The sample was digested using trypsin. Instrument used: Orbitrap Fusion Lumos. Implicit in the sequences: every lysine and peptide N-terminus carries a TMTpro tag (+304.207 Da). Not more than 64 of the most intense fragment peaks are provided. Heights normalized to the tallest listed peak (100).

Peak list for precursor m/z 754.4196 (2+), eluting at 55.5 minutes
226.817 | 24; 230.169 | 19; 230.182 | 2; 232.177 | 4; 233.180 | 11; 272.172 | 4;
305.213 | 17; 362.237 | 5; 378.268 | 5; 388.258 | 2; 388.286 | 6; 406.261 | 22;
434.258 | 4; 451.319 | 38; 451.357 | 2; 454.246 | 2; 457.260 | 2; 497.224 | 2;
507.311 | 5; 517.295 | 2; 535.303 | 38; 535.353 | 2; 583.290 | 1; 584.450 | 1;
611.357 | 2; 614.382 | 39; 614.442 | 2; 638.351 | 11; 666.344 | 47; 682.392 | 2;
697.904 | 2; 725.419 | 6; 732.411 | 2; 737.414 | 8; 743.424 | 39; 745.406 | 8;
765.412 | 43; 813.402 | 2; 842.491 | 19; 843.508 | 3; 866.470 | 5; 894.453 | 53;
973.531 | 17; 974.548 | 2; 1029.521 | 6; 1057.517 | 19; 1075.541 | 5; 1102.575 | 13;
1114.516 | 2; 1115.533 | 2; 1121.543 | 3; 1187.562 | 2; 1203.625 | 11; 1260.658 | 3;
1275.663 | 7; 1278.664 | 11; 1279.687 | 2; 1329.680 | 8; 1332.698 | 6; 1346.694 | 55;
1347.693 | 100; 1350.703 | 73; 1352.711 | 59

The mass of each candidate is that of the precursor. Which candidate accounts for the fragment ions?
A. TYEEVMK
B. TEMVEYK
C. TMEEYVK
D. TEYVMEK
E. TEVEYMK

TEMVEYK, choice B. Matches among the b and y ions: 4 for A, 12 for B, 6 for C, 6 for D and 6 for E.

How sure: 0.99
Ion assignments: 305.213 -> whole tag, 378.268 -> a1, 406.261 -> b1, 451.319 -> y1, 507.311 -> a2, 517.295 -> b2-H2O, 535.303 -> b2, 614.382 -> y2, 638.351 -> a3, 666.344 -> b3, 725.419 -> y3-H2O, 737.414 -> a4, 743.424 -> y3, 745.406 -> p-H2O 2+, 765.412 -> b4, 842.491 -> y4, 894.453 -> b5, 973.531 -> y5, 1029.521 -> a6, 1057.517 -> b6, 1102.575 -> y6